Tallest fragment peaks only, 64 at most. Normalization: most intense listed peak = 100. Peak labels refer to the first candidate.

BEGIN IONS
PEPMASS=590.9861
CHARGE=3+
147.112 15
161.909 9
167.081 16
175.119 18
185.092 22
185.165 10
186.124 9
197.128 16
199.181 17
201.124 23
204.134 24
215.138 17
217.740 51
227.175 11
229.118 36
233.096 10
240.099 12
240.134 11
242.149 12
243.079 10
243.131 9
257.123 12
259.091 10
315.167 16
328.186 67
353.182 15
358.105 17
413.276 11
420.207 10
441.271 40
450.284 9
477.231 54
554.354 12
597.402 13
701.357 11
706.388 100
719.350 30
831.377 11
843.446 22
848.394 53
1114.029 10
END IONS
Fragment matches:
  147.11 y1 +K
  204.13 y2 +G
  420.21 y4 +SE
  477.23 y5 +G
  719.35 y7 +EL
  848.39 y8 +E
  229.12 b2 +ID
  328.19 b3 +V
  441.27 b4 +L
  554.35 b5 +L
  186.12 y2-H2O
  315.17 y3-H2O
  701.36 y7-H2O
  831.38 y8-NH3
  201.12 a2
  413.28 a4
  199.18 int. LL-CO
  227.18 int. LL
  242.15 int. LQ
  257.12 int. QQ
  259.09 int. EE
Best hit: IDVLLQQIEELGSEGK
ID confidence: almost certain, 99%
Formula: C77H131N19O28; Theoretical neutral mass: 1769.9411 Da; Share of listed intensity explained: 55%; Bond coverage: 10 of 15; Protein's organism: Homo sapiens

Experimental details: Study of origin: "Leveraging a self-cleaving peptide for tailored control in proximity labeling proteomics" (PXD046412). The sample originates from Homo sapiens. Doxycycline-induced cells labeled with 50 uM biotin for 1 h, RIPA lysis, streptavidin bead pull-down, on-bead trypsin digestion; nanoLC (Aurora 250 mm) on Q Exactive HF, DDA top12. The sample: material: cells; extract: streptavidin pull-down of biotinylated proteins. For digestion, trypsin was used. Run on Q Exactive HF. Note that fragments of known charge are reported as if singly charged.